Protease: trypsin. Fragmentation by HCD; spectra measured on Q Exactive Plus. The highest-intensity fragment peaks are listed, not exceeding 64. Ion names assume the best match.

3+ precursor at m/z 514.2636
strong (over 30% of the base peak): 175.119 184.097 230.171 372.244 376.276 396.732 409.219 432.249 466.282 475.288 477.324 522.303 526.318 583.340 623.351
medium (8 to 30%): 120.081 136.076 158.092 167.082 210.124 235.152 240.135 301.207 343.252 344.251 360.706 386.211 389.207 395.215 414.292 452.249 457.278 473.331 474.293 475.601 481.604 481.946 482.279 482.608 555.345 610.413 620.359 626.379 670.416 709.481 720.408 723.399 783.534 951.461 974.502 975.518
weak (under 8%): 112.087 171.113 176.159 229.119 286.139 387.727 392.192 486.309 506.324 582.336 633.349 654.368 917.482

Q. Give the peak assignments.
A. y1 175.119; y3 409.219; y4 522.303; y5 623.351; y6 720.408; y6(2+) 360.706; b1 301.207; b2 372.244; b4 526.318; b5 583.340; y1-17 158.092; y3-17 392.192; y7-98(2+) 395.215; y9-98 917.482; y10-98 974.502; b7-98 723.399; a2 344.251; a5 555.345; precursor-98(3+) 481.604; immonium R-17 112.087; immonium F 120.081; tag ion 230.171

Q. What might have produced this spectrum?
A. (+229.16)-AAPGGAS(+79.97)PTIFSR (99%)